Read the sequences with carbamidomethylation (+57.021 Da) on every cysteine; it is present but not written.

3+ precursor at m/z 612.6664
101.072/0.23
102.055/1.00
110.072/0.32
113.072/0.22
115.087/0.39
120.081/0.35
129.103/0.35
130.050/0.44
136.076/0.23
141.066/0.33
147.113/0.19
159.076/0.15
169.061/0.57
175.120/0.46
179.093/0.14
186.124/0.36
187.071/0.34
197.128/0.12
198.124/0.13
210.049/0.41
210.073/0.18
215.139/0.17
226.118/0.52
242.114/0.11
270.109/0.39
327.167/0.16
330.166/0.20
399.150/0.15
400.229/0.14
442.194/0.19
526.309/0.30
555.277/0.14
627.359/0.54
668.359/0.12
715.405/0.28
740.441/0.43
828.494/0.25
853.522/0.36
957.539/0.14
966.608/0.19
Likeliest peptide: EGEPQTDIIILTHITR, probable, 90%
Calculated mass: 1834.9789 Da
Protein's organism: Cupriavidus necator
Neutral mass: 1834.977 Da
Order not shown by the fragments: E1-G2, E3-I8, H13-T15
Fragment ions: 102.06 -> a1 | 169.06 -> b2-H2O | 627.36 -> y5 | 226.12 -> internal-PQ | 175.12 -> y1 | 740.44 -> y6 | 186.12 -> y3-H2O^2+ | 853.52 -> y7 | 187.07 -> b2 | 110.07 -> Imm-H | 526.31 -> y4 | 101.07 -> Imm-Q | 330.17 -> internal-TDI | 442.19 -> internal-PQTD | 966.61 -> y8 | 215.14 -> internal-LT | 327.17 -> internal-PQT | 159.08 -> a2 | 555.28 -> internal-PQTDI | 198.12 -> internal-PQ-CO | 668.36 -> internal-PQTDII | 197.13 -> internal-LT-H2O

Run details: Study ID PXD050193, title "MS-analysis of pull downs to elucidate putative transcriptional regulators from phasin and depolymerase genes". This one is from Cupriavidus necator H16. Sample conditions: strain: Re2058/pCB113 (derived from H16); material: promoter pull-down eluate from crude protein extract; medium: mineral salts medium with canola oil and urea; treatment: promoter DNA pull-down. Digestion enzyme: trypsin. Spectra from Q Exactive HF. Fragment m/z values are singly charged equivalents where a charge could be assigned, and as recorded otherwise.